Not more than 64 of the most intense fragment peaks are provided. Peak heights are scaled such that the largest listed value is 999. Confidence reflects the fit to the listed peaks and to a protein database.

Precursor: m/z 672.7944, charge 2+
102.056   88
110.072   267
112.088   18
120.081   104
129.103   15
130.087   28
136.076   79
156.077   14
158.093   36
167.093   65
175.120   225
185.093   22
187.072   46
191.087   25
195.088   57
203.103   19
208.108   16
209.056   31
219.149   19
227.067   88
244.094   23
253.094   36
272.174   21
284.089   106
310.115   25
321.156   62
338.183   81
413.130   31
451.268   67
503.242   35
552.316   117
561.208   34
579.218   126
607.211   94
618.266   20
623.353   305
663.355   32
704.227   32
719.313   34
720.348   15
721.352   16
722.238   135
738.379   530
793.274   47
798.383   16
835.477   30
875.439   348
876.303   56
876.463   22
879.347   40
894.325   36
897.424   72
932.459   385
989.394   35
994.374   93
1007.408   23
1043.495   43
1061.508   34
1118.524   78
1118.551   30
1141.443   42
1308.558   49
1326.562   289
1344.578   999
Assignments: 175.120 y1; 338.183 y2; 451.268 y3; 552.316 y4; 623.353 y5; 738.379 y6; 875.439 y7; 932.459 y8; 1061.508 y9; 1118.524 y10; 227.067 b2; 284.089 b3; 413.130 b4; 607.211 b6; 722.238 b7; 793.274 b8; 894.325 b9; 1007.408 b10; 158.093 y1-NH3; 321.156 y2-NH3; 721.352 y6-NH3; 1043.495 y9-H2O; 209.056 b2-H2O; 704.227 b7-H2O; 989.394 b10-H2O; 102.056 a1; 579.218 a6; 1344.578 parent; 167.093 int(GH-CO); 187.072 int(GE); 195.088 int(GH); 244.094 int(GEG); 253.094 int(HD); 310.115 int(GHD); 110.072 immonium H; 112.088 immonium R-NH3; 136.076 immonium Y
Peptide: EN[-17.0265]GEGHDATLYR (75%) or something else (25%)
Observed mass: 1343.574 Da

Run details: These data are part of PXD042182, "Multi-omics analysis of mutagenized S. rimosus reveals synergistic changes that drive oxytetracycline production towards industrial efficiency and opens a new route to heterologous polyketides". Source organism: Streptomyces rimosus subsp. rimosus. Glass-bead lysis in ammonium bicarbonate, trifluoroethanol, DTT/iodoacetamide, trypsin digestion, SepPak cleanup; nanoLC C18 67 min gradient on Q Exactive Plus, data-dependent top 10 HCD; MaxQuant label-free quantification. Sample details: material: cells. Protein cleavage by trypsin. The software merged each recognised isotope cluster into one peak at charge 1.